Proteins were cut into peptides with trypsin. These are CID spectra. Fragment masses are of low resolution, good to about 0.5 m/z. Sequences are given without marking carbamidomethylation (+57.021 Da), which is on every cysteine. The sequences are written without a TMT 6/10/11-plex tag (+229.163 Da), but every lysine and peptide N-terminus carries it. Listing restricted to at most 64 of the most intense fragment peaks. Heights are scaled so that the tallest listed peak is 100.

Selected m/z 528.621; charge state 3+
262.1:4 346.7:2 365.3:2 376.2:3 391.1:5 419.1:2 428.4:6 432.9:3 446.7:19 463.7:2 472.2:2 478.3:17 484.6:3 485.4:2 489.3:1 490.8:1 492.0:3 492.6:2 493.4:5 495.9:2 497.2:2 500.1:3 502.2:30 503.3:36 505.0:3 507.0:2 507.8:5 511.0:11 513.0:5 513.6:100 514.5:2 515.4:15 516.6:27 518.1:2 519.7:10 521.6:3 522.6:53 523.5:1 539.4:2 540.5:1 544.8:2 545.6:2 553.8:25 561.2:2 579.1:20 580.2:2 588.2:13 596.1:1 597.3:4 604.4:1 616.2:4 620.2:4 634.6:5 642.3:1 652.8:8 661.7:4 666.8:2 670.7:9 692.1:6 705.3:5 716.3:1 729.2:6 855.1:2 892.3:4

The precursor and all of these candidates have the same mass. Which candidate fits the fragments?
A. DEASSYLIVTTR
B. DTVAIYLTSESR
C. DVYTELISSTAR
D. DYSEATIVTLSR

Answer: B
Matched b and y ions by option: 3 for A, 15 for B, 4 for C and 3 for D.

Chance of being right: 0.99
Ions assigned:
- 522.6: precursor-H2O+++
- 503.3: b7++
- 553.8: b8++
- 579.1: y5+
- 446.7: b6++
- 478.3: y4+
- 588.2: b9-H2O++ or a4+
- 652.8: b10-H2O++
- 692.1: y6+
- 729.2: b5+
- 391.1: y3+
- 705.3: b11++
- 620.2: y11++
- 262.1: y2+
- 892.3: b6+
- 597.3: b9++
- 616.2: b4+
- 484.6: y8++
- 580.2: y5+ 13C